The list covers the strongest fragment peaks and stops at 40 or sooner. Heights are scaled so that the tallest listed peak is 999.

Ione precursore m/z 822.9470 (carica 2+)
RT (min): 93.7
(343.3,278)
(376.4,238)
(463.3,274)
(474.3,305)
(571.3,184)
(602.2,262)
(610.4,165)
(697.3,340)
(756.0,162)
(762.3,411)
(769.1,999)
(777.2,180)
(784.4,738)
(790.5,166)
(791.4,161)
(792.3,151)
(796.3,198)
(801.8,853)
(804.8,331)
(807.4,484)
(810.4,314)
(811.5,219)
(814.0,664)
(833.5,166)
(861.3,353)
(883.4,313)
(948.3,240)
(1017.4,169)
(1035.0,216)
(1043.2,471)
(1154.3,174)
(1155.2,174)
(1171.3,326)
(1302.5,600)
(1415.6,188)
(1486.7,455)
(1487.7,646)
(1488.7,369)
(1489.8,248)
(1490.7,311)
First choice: [TMT6plex]-LMQC[Carbamidomethyl]VSSFSK[TMT6plex] - 99%
Precursor mass error: +0.8 ppm
Bond coverage: 9 of 9
Order not shown by the fragments: none
Matched peaks:
y5	784.4
p-H2O²⁺	814.0
y9	1302.5
y7	1043.2
b4	762.3
b5	861.3
y4	697.3
y8	1171.3
y6	883.4
b2	474.3
b1	343.3
y2	463.3
b3	602.2
b6	948.3
y1	376.4
b7-H2O	1017.4
a5	833.5
y3	610.4

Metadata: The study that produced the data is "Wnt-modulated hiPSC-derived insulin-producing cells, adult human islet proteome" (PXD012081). Origin (species): Homo sapiens. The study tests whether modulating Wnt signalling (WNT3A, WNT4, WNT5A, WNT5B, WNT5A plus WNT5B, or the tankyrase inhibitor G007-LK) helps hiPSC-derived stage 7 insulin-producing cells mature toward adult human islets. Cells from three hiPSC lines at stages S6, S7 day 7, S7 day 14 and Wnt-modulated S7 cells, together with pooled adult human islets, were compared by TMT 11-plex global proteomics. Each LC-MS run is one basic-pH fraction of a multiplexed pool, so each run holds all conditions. The sample: run type: fraction series; material: hiPSC-derived pancreatic endocrine cells and adult pancreatic islets (mixed in TMT pool); extract: basic pH reversed-phase peptide fraction. Proteins were digested with trypsin. Run on Orbitrap Fusion, fragmented with CID. Fragments were measured at unit resolution, so match them within 0.5 m/z.